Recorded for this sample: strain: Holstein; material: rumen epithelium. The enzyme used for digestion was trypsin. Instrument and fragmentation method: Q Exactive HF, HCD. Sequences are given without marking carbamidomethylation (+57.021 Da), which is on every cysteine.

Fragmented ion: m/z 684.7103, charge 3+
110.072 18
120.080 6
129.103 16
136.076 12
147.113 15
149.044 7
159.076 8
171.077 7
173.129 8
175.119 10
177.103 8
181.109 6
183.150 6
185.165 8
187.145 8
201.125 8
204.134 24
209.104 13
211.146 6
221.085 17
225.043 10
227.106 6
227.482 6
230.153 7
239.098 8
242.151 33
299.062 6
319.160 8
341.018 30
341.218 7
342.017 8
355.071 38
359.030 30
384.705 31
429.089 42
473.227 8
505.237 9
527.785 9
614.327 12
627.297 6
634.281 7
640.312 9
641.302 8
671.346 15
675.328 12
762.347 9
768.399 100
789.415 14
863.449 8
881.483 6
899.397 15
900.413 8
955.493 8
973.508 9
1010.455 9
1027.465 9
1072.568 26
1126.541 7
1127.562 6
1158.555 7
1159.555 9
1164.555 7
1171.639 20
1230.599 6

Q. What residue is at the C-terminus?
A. The residue is lysine (K).

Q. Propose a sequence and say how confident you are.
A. TKVPEAYPSVVIPGPNQQK - 0.99

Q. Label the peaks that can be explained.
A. 129.10 [y1-H2O], 136.08 [imm Y], 147.11 [y1], 230.15 [b2], 384.71 [y7 2+], 527.79 [b10-H2O 2+], 614.33 [y5], 671.35 [y6], 768.40 [y7], 789.42 [b7], 881.48 [y8], 955.49 [b9-H2O], 973.51 [b9], 1072.57 [b10], 1171.64 [b11]

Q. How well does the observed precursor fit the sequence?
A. Error in ppm: +1.9 (calculated m/z 684.7090).

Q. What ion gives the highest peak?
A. Peak at m/z 768.399, assigned y7: the last 7 residues (PGPNQQK), charge 1+.